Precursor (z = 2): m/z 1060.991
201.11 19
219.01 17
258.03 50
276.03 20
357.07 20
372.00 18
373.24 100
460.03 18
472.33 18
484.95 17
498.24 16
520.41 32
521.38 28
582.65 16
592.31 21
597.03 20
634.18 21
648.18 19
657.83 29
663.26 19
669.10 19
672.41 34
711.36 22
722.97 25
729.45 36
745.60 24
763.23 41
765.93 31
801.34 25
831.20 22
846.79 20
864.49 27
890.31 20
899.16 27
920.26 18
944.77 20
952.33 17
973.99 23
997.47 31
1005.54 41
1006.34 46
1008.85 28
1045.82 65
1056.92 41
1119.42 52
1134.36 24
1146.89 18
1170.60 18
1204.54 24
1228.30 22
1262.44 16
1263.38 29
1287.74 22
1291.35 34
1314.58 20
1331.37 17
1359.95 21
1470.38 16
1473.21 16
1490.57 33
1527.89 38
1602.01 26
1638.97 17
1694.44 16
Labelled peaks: 373.24: y3, 520.41: y4, 634.18: y5, 1005.54: y8, 1134.36: y9, 1262.44: y10, 1490.57: y12, 973.99: y16^2, 258.03: b3-H2O, 357.07: b4-H2O, 729.45: b7-NH3, 276.03: b3 or y2
Likeliest peptide: SSTVQQDLQEENQNFPEK - secure
Modified residues: none | Molecular formula: C88H137N25O36 | Monoisotopic mass: 2119.9658 Da | Protein's organism: Xenopus laevis | Observed mass: 2119.967 Da

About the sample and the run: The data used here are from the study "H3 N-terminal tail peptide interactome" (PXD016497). Sample species: Xenopus laevis. Experimental condition: material: egg extract; extract: biotinylated H3.3 N-terminal tail peptide pull-down, streptavidin beads. Proteolysis was carried out with trypsin. For these measurements the instrument was Orbitrap Fusion and fragmentation was done by HCD. Fragment masses are of low resolution, good to about 0.5 m/z.